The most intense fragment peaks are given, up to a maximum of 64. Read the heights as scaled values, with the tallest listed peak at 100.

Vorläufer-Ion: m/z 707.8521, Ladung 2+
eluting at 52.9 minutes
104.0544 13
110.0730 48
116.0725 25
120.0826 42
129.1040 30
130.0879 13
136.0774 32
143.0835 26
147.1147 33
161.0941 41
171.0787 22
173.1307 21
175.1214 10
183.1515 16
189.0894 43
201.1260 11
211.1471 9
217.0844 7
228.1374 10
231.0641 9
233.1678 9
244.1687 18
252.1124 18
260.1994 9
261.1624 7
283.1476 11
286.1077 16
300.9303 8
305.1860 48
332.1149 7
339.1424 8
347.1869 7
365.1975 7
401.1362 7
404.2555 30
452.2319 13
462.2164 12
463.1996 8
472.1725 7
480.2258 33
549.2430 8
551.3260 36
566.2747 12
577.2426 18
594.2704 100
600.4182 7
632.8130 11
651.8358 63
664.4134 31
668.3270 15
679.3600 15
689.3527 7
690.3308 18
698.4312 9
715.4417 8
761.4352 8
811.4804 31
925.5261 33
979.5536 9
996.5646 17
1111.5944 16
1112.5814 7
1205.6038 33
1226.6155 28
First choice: STDDANFLFVGTK 99%
Mods: none
Molecular formula: C63H95N15O22
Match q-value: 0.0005
Measured neutral mass: 1413.690 Da
Specificity: one end was not made by the enzyme
Residues whose order the peaks leave open: S1-T2, G11-T12
Interpreted peaks: 305.1860 -> y3 | 189.0894 -> b2 | 120.0826 -> imm F | 161.0941 -> a2 | 551.3260 -> y5 | 147.1147 -> y1 | 925.5261 -> y8 | 811.4804 -> y7 | 664.4134 -> y6 | 404.2555 -> y4 | 129.1040 -> y1-18 | 1226.6155 -> y11 | 171.0787 -> b2-18 | 996.5646 -> y9 | 286.1077 -> b3-18 | 1111.5944 -> y10 | 130.0879 -> y1-17 | 472.1725 -> b5-18 | 401.1362 -> b4-18 | 332.1149 -> int(TDD)

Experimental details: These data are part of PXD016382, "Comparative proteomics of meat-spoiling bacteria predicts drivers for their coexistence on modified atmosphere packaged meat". Enzyme used for proteolysis: trypsin. Peptides were fragmented with HCD and the spectra were recorded on Q Exactive HF-X.